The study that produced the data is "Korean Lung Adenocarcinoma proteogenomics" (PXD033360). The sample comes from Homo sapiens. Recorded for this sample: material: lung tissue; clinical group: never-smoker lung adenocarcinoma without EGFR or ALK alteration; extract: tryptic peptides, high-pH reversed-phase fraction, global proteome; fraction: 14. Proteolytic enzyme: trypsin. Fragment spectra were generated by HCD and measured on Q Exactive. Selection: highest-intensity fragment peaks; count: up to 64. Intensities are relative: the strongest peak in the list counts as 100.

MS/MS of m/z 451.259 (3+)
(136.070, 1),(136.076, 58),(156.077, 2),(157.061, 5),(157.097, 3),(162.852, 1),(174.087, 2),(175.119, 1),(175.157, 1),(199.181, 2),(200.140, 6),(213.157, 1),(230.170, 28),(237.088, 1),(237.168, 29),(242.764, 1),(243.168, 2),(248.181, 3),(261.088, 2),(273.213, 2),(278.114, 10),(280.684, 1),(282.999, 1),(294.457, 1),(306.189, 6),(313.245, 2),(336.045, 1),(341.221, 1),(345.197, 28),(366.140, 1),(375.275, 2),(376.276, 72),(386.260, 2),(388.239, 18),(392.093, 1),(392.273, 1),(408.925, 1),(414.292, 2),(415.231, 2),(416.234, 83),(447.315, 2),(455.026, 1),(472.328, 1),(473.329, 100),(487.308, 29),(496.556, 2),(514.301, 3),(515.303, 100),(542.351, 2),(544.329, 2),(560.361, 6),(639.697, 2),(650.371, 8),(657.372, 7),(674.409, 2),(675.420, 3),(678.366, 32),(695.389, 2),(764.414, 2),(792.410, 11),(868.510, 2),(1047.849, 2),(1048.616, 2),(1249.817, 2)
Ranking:
  [TMT6plex]-DAVYNSPK[TMT6plex] [very strong]
Mods: a TMT 6/10/11-plex tag on the N-terminus and a TMT 6/10/11-plex tag on K8
Elemental formula: C55[13C]8H100N12[15N]2O18
Monoisotopic mass: 1350.7549 Da
Share of listed intensity explained: 88%
Protein: Olfactomedin-like protein 1 (OLFML1, Q6UWY5)
Location: 167-174
Species: Homo sapiens
Precursor neutral mass: 1350.755 Da
Interpreted peaks:
(136.070, 1) = unknown,(136.076, 58) = Imm-Y,(156.077, 2) = unknown,(157.061, 5) = unknown,(157.097, 3) = unknown,(162.852, 1) = unknown,(174.087, 2) = unknown,(175.119, 1) = unknown,(175.157, 1) = unknown,(199.181, 2) = unknown,(200.140, 6) = unknown,(213.157, 1) = unknown,(230.170, 28) = whole tag,(237.088, 1) = unknown,(237.168, 29) = y2 2+,(242.764, 1) = unknown,(243.168, 2) = unknown,(248.181, 3) = unknown,(261.088, 2) = unknown,(273.213, 2) = unknown,(278.114, 10) = int(YN),(280.684, 1) = y3 2+,(282.999, 1) = unknown,(294.457, 1) = unknown,(306.189, 6) = unknown,(313.245, 2) = unknown,(336.045, 1) = unknown,(341.221, 1) = unknown,(345.197, 28) = b1,(366.140, 1) = unknown,(375.275, 2) = unknown,(376.276, 72) = y1,(386.260, 2) = unknown,(388.239, 18) = a2,(392.093, 1) = unknown,(392.273, 1) = unknown,(408.925, 1) = unknown,(414.292, 2) = unknown,(415.231, 2) = unknown,(416.234, 83) = b2,(447.315, 2) = unknown,(455.026, 1) = unknown,(472.328, 1) = unknown,(473.329, 100) = y2,(487.308, 29) = a3,(496.556, 2) = unknown,(514.301, 3) = unknown,(515.303, 100) = b3,(542.351, 2) = y3-H2O,(544.329, 2) = unknown,(560.361, 6) = y3,(639.697, 2) = unknown,(650.371, 8) = a4,(657.372, 7) = y4-NH3,(674.409, 2) = y4,(675.420, 3) = unknown,(678.366, 32) = b4,(695.389, 2) = unknown,(764.414, 2) = a5,(792.410, 11) = b5,(868.510, 2) = unknown,(1047.849, 2) = unknown,(1048.616, 2) = unknown,(1249.817, 2) = unknown